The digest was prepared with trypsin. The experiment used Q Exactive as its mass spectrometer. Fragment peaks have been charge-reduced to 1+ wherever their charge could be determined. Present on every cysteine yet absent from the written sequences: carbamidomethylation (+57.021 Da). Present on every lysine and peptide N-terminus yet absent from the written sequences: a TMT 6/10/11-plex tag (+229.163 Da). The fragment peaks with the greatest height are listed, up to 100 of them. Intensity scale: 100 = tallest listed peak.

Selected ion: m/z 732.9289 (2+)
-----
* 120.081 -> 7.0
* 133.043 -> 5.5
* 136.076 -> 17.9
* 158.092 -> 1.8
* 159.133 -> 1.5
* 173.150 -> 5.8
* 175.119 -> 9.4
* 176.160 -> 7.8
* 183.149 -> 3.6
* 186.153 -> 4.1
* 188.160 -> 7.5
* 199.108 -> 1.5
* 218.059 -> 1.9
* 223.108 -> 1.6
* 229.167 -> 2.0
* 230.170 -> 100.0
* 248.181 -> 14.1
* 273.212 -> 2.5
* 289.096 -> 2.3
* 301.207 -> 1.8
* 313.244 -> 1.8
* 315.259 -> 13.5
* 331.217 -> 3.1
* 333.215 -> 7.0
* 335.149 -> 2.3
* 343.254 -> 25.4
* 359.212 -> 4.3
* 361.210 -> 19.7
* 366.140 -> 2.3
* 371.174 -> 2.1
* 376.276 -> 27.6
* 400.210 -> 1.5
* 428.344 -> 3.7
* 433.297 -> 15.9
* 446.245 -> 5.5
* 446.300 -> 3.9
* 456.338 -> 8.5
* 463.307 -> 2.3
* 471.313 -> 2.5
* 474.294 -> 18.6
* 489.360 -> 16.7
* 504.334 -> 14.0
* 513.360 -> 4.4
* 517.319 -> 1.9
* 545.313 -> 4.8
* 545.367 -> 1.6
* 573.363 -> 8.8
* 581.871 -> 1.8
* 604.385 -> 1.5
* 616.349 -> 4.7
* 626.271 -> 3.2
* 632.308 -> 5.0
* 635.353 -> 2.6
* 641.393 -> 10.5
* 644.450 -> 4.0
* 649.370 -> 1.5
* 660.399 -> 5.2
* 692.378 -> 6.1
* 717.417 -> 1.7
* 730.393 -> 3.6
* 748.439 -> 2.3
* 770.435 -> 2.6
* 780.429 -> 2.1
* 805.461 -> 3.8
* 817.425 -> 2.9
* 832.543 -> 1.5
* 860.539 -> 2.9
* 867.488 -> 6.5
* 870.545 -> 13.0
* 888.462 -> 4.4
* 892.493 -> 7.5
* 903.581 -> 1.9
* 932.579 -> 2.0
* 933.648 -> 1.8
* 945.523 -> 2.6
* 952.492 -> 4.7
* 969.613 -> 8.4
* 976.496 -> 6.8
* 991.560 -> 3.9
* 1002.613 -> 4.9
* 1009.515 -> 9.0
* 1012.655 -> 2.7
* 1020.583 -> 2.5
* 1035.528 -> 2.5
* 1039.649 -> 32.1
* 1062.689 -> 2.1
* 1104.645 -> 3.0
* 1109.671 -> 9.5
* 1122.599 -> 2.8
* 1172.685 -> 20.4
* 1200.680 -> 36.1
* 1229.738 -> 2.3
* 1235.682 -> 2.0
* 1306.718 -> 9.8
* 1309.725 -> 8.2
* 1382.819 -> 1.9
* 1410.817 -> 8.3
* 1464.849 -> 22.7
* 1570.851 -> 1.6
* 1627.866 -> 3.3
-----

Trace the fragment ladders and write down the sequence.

The neutral mass calculated from the precursor m/z 732.9289 and charge 2+ is 1463.843 Da.

The y ions, taken from the C-terminus, build up from water plus a proton (19.018):
y1 376.276: +357.258 = K(+229.16)
y2 489.360: +113.084 = L/I
y3 604.385: +115.025 = D
y5 748.439: +144.054 = perhaps G + S (order unknown)
y6 805.461: +57.022 = G
y7 892.493: +87.032 = S
y8 991.560: +99.067 = V
y9 1104.645: +113.085 = L/I
Subtracting the last y ion from MH+: 360.21 = M with the terminal +229.16

b-ion ladder, read starting at the N-terminus, from a single proton (1.007):
b1 361.210: +360.203 = M with the terminal +229.16
b2 474.294: +113.084 = L/I
b3 573.363: +99.069 = V
b4 660.399: +87.036 = S
b5 717.417: +57.018 = G
b 976.496: +259.079 = an unassigned stretch
Subtracting water and the last b ion from MH+: 470.34 = perhaps K(+229.16) + L/I (order unknown)

Together the steps give MLVSG(144.054 Da)DLK, with each open stretch written as its mass. Any L could be I.

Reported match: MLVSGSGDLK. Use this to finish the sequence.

- SG: calculated 144.053, observed 144.054
Peptide mass: 1463.842 Da (calculated).

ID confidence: confident, 99%
Peak labels: 376.276 (y(1)), 489.360 (y(2)), 604.385 (y(3)), 748.439 (y(5)), 805.461 (y(6)), 892.493 (y(7)), 991.560 (y(8)), 1104.645 (y(9)), 361.210 (b(1)), 474.294 (b(2)), 573.363 (b(3)), 660.399 (b(4)), 717.417 (b(5)), 976.496 (b(8)), 333.215 (a(1)), 446.300 (a(2)), 545.367 (a(3)), 1464.849 (prec), 230.170 (tag ion)